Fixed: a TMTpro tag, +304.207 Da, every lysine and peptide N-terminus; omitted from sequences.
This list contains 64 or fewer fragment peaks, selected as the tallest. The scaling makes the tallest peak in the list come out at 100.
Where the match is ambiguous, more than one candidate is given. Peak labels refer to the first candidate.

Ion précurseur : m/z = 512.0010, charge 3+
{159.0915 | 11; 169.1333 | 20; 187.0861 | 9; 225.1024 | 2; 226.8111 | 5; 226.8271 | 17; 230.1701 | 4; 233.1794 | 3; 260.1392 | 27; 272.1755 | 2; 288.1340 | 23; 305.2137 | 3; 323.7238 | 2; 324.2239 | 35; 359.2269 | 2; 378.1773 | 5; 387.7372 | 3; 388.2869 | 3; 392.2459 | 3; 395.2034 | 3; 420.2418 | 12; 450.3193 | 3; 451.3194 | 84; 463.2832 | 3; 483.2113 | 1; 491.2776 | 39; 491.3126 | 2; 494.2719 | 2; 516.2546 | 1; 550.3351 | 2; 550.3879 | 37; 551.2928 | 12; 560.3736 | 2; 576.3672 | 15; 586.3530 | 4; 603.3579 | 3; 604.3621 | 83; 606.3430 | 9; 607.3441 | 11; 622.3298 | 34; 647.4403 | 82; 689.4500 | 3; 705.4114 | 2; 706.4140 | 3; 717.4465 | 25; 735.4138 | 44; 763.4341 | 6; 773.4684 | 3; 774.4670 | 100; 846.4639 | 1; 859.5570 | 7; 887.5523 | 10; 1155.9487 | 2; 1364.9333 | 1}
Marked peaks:
451.32 → y1
550.39 → y2
647.44 → y3
324.22 → y3²⁺
420.24 → b1
491.28 → b2
604.36 → b3
717.45 → b4
774.47 → b5
887.55 → b6
586.35 → b3-H2O
392.25 → a1
463.28 → a2
576.37 → a3
689.45 → a4
859.56 → a6
305.21 → cleaved tag
Hits:
- DALLGLPVK (99%)
Mods: only the fixed ones | Error: +1.6 ppm | Share of listed intensity explained: 65% | Cleavages seen: 8 of 8 | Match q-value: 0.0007 | Precursor neutral mass: 1532.981 Da | Stretches of unproven order: none

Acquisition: Protease for the digest: trypsin. Source instrument: Orbitrap Fusion Lumos.